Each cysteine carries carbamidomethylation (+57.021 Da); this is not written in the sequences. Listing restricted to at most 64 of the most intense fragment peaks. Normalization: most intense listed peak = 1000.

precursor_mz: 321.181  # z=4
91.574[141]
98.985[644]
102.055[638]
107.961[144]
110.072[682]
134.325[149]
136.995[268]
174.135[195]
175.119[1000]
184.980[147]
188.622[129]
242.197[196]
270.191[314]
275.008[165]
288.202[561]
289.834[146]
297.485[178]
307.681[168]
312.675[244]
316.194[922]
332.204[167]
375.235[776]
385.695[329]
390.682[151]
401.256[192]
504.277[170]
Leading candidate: RLNKHEESLR - 99%
Modified residues: none
Chemical formula: C53H92N20O17
Monoisotopic mass: 1280.6949 Da
Backbone bonds with an ion: 6 of 9
Precursor neutral mass: 1280.695 Da
Order not shown by the fragments: R1-L2, N3-K4, H5-E6
What each peak is:
91.574[141] [?]
98.985[644] [?]
102.055[638] [imm E]
107.961[144] [?]
110.072[682] [imm H]
134.325[149] [?]
136.995[268] [?]
174.135[195] [?]
175.119[1000] [y1]
184.980[147] [?]
188.622[129] [?]
242.197[196] [a2]
270.191[314] [b2]
275.008[165] [?]
288.202[561] [y2]
289.834[146] [?]
297.485[178] [?]
307.681[168] [?]
312.675[244] [?]
316.194[922] [b5-18(2+)]
332.204[167] [?]
375.235[776] [y3]
385.695[329] [y6(2+)]
390.682[151] [?]
401.256[192] [?]
504.277[170] [y4]

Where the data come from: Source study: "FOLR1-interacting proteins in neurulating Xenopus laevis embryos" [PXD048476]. The material is from Xenopus laevis. The study asks how folate receptor 1 (FOLR1) acts during neural tube formation beyond its role in folate transport. FOLR1 was immunoprecipitated from lysates of neurulating Xenopus laevis embryos, and the co-precipitated proteins were identified by LC-MS/MS. Control immunoprecipitations used anti-GFP antibody or normal rabbit IgG. Digestion protease: trypsin. Spectra from Q Exactive.